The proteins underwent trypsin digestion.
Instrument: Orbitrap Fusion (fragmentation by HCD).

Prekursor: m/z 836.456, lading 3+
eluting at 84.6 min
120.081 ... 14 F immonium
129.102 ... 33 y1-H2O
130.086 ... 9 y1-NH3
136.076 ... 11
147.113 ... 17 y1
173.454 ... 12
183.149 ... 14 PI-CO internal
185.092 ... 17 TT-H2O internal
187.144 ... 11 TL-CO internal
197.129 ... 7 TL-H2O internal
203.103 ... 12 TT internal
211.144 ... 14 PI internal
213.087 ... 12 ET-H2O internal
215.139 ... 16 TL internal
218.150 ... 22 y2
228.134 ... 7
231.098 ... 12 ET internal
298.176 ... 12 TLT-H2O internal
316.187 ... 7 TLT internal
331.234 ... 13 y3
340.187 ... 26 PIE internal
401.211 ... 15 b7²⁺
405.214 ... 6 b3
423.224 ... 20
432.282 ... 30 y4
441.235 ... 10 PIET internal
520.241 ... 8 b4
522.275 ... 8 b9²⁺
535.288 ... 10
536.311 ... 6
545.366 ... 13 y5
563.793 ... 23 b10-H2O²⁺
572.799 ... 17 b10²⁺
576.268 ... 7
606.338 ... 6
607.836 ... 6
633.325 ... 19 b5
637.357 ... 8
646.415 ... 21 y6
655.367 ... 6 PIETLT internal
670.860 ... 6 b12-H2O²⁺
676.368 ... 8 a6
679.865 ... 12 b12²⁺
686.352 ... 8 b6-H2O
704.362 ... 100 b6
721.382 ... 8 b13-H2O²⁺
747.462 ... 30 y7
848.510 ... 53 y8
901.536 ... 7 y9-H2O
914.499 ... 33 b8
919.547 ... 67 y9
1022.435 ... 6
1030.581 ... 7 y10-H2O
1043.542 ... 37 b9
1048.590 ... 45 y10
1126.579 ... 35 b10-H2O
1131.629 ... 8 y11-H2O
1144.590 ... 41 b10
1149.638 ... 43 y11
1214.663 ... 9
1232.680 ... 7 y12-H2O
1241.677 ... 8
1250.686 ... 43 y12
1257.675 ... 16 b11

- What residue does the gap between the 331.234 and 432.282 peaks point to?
  A gap of 101.048 fits threonine (T), residue mass 101.048.

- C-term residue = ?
  It is lysine (K).

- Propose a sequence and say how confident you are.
  KFEDLAPIETLTTEATTTLTLAK (confidence 99%)

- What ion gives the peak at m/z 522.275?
  m/z 522.275 is labelled b9²⁺, which refers to the first 9 residues (KFEDLAPIE), charge 2+.